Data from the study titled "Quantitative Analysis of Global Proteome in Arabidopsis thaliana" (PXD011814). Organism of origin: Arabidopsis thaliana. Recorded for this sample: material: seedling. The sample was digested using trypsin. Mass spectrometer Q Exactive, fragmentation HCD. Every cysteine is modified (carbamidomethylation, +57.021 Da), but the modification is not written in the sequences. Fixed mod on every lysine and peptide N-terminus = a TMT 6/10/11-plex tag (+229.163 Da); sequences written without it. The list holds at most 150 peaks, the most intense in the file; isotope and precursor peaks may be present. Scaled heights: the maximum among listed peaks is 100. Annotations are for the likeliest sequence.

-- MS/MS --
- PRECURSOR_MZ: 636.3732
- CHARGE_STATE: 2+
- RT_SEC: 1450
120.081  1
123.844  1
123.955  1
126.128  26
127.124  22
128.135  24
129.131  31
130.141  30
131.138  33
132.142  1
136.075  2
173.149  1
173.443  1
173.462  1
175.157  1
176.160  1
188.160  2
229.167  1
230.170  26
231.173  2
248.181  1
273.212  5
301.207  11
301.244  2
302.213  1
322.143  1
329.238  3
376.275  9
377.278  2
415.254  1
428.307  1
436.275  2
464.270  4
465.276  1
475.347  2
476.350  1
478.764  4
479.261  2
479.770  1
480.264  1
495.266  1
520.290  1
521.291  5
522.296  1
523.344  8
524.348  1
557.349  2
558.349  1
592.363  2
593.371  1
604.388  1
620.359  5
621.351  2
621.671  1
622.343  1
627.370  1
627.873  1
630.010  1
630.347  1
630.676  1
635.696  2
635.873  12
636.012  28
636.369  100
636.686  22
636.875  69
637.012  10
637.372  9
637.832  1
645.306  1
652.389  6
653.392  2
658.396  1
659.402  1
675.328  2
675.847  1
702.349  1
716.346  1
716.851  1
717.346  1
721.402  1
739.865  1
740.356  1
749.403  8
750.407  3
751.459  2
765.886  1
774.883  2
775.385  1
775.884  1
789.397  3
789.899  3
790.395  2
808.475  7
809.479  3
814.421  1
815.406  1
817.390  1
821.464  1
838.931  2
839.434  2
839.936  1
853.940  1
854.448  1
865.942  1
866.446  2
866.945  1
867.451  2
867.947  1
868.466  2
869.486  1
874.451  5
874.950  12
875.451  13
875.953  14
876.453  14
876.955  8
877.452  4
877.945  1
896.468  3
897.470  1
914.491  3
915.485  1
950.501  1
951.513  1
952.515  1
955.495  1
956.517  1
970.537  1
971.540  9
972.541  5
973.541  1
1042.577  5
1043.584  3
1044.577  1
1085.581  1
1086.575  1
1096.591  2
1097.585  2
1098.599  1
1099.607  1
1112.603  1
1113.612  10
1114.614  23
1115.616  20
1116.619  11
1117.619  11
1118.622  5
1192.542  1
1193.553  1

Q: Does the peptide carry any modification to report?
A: None.

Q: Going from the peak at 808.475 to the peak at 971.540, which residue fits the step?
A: Observed 163.065, residue mass 163.063, matched to tyrosine (Y).

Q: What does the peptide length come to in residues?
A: Residue count: 7.

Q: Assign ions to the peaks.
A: 120.081: imm F, 126.128: tag reporter, 127.124: tag reporter, 128.135: tag reporter, 129.131: tag reporter, 130.141: tag reporter, 131.138: tag reporter, 132.142: tag reporter iso1, 136.075: imm Y, 230.170: whole tag, 231.173: whole tag iso1, 273.212: a1, 301.207: b1, 302.213: b1 iso1, 376.275: y1, 377.278: y1 iso1, 436.275: a2, 464.270: b2, 465.276: b2 iso1, 521.291: b3, 522.296: b3 iso1, 523.344: y2, 524.348: y2 iso1, 592.363: a4, 593.371: a4 iso1, 620.359: b4, 627.370: p-H2O(2+), 627.873: p-H2O(2+) iso1, 636.369: p(2+), 636.875: p(2+) iso1, 637.372: p(2+) iso2, 652.389: y3, 653.392: y3 iso1, 749.403: b5, 750.407: b5 iso1, 751.459: y4, 808.475: y5, 809.479: y5 iso1, 896.468: b6, 897.470: b6 iso1, 971.540: y6, 972.541: y6 iso1, 973.541: y6 iso2

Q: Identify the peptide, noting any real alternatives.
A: AYGVEFK (very strong, 99%)

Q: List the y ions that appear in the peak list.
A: y1, y2, y3, y4, y5 and y6.

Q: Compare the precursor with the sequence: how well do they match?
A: The calculated m/z comes out at 636.3736, for an error of -0.7 ppm.

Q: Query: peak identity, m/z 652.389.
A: The m/z 652.389 peak is y3, meaning the last 3 residues (EFK), charge 1+.